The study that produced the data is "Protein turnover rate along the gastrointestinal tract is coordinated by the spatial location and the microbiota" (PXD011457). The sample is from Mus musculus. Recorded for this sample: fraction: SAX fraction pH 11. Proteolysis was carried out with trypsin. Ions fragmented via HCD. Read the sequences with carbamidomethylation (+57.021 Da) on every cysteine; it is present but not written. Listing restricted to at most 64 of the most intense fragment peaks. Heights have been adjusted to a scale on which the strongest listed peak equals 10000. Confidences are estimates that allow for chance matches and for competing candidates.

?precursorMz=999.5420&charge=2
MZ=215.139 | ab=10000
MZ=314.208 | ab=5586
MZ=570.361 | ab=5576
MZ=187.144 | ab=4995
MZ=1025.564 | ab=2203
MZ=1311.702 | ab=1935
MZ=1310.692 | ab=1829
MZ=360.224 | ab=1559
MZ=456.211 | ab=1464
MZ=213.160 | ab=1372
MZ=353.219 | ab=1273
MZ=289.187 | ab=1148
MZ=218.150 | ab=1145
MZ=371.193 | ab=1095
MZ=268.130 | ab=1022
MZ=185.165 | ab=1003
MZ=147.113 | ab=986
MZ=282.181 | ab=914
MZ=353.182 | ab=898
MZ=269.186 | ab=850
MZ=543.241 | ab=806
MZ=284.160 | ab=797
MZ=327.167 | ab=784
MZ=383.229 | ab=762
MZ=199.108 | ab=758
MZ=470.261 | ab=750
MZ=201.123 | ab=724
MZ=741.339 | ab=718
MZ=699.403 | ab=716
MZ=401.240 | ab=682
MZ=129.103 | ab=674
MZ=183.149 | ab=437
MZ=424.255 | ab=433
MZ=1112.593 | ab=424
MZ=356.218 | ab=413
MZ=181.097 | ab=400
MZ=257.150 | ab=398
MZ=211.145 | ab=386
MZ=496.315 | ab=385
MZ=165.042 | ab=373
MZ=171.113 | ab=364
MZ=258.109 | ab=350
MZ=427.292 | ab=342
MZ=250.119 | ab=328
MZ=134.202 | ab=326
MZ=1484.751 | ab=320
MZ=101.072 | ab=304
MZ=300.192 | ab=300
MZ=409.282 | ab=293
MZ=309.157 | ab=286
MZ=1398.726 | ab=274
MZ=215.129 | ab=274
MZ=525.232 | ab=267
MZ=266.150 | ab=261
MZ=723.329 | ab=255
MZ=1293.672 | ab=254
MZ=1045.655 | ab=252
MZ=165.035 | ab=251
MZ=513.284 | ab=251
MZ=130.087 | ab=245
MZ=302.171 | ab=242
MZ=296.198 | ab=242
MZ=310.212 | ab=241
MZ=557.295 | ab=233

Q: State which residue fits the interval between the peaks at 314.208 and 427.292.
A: The spacing of 113.084 matches leucine or isoleucine (L/I), whose residue mass is 113.084.

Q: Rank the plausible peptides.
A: TLVLSSSPTSPTQEPLAAAK, probability 99%

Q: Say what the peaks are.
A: 101.072 imm(Q), 129.103 y1-H2O, 130.087 y1-NH3, 147.113 y1, 171.113 int PT-CO, 181.097 int PT-H2O, 183.149 int PL-CO, 185.165 int LV-CO, 187.144 a2, 199.108 int PT, 201.123 y2-NH3, 211.145 int PL, 213.160 int LV, 215.139 b2, 218.150 y2, 258.109 int QE, 282.181 int PLA, 289.187 y3, 296.198 b3-H2O, 300.192 int VLS, 309.157 int PTQ-H2O, 314.208 b3, 327.167 int PTQ, 353.219 int PLAA, 360.224 y4, 409.282 b4-H2O, 424.255 int PLAAA, 427.292 b4, 456.211 int PTQE, 496.315 b5-H2O, 513.284 y10²⁺, 570.361 y6, 699.403 y7, 1025.564 y10, 1112.593 y11, 1293.672 y13-NH3, 1310.692 y13, 1311.702 y13 iso1, 1484.751 y15

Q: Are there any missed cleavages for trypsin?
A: Missed sites: 0.

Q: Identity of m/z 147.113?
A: For m/z 147.113, the assignment is y1: the last residue (K), charge 1+.

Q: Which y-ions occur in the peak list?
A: y1, y2, y3, y4, y6, y7, y10, y11, y13 and y15.